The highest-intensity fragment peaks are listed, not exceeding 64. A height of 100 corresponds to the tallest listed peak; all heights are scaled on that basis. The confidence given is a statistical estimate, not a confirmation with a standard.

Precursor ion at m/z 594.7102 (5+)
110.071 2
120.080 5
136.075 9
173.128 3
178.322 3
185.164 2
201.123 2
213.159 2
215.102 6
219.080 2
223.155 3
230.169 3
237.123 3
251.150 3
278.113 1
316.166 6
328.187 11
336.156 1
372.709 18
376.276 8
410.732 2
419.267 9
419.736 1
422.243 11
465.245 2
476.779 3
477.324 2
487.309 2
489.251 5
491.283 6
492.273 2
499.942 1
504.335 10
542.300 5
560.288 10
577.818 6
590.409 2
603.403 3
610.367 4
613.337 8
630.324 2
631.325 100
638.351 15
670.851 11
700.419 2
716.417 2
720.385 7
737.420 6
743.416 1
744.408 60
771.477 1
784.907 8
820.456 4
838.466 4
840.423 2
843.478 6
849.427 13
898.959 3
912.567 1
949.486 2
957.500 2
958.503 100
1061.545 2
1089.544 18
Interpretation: [TMT6plex]-GFGFVTYATVEEVDAAMN[Deamidated]ARPHK[TMT6plex] [0.98]
Modified residues: a TMT 6/10/11-plex tag on the N-terminus, deamidation on N18 and a TMT 6/10/11-plex tag on K23 | Formula: C128[13C]8H207N31[15N]2O39S | Calculated mass: 2968.5159 Da | Cleavages seen: 16 of 22 | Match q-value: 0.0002
Explained peaks: 110.071 = immonium H; 120.080 = immonium F; 136.075 = immonium Y; 230.169 = whole tag; 336.156 = internal-TYA; 376.276 = y1; 419.267 = y5++; 476.779 = y6++; 491.283 = b3; 542.300 = y7++; 577.818 = y8++; 613.337 = y9++; 638.351 = b4; 670.851 = y10++; 720.385 = y11++; 737.420 = b5; 784.907 = y12++; 820.456 = b6-H2O; 838.466 = b6; 840.423 = y13-H2O++; 849.427 = y13++; 898.959 = y14++; 949.486 = y15++

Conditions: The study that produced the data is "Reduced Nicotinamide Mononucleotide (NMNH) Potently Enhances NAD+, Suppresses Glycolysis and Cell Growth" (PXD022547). Origin (species): Homo sapiens. Recorded for this sample: material: cultured cells. Digestion was done with trypsin. Instrument used: Orbitrap Fusion Lumos. Fragmentation used: HCD.